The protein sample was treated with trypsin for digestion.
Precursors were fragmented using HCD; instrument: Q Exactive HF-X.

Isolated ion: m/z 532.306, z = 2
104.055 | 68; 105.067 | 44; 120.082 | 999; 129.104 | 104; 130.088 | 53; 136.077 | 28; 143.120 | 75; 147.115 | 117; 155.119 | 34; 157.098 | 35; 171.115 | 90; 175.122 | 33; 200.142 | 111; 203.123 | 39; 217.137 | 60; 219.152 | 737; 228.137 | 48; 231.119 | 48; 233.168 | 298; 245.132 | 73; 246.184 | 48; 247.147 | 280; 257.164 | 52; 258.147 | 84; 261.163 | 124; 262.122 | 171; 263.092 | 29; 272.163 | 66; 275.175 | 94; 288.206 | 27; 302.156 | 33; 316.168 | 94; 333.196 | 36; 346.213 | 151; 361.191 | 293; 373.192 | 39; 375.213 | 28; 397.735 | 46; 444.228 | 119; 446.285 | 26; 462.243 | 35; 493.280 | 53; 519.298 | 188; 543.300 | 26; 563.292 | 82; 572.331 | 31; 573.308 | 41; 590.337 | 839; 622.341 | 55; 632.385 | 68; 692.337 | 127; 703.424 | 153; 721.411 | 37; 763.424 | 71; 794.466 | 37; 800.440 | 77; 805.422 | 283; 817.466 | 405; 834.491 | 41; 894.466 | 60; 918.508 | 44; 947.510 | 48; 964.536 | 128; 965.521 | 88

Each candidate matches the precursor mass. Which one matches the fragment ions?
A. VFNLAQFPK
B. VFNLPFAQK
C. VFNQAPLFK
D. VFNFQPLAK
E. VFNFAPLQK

Best fit: B
For the b and y ions, the match counts are 8 for A, 10 for B, 6 for C, 6 for D and 7 for E.

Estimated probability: 99%
Peak identities:
mz,ion
147.115,y1+
275.175,y2+
346.213,y3+
493.280,y4+
590.337,y5+
703.424,y6+
817.466,y7+
964.536,y8+
247.147,b2+
361.191,b3+
129.104,y1-H2O+
130.088,y1-NH3+
257.164,y2-H2O+
258.147,y2-NH3+
573.308,y5-NH3+
800.440,y7-NH3+
947.510,y8-NH3+
219.152,a2+
333.196,a3+
200.142,internal-NL-CO
217.137,internal-PF-CO
228.137,internal-NL
245.132,internal-PF
262.122,internal-FN
316.168,internal-PFA
444.228,internal-PFAQ
120.082,F immonium
Probable co-eluting peptide: FLLEGMEVK, 2+, precursor 533.29. Ions: y2+ 246.184, b2+ 261.163, y5+ 563.292, y6+ 692.337, y7+ 805.422, y8+ 918.508